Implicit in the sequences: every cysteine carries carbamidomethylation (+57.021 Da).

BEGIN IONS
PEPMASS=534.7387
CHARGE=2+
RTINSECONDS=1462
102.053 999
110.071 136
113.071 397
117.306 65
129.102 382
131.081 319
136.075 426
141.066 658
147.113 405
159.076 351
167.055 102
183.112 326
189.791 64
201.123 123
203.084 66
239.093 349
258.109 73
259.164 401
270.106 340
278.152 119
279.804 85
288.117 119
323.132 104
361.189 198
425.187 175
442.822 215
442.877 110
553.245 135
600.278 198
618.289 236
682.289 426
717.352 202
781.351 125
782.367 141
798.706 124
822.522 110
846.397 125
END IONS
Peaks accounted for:
m/z 147.113: y1
m/z 278.152: y2
m/z 425.187: y3
m/z 553.245: y4
m/z 682.289: y5
m/z 781.351: y6
m/z 159.076: b2
m/z 288.117: b3
m/z 129.102: y1-H2O
m/z 361.189: y3-CH4SO
m/z 618.289: y5-CH4SO
m/z 846.397: y7-CH4SO
m/z 141.066: b2-H2O
m/z 270.106: b3-H2O
m/z 131.081: a2
Proposed peptide: GTEVEQM(+15.99)MK
Match confidence: 0.90
Lower-ranked matches: GTEVEQMM(+15.99)K 0.10
The peaks do not settle the modification site.
Modified residues: oxidation on M7; Molecular formula: C42H73N11O17S2; Calculated monoisotopic mass: 1067.4627 Da; Mass error: +0.1 ppm; Matched intensity: 46%; Backbone bonds with an ion: 7 of 8; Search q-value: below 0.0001; Neutral mass: 1067.463 Da; Residues the ladder does not order: G1-T2

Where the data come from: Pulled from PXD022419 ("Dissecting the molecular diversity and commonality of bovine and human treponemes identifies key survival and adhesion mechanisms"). Sample conditions: material: cell pellet. The protease used was trypsin. Instrument = Q Exactive.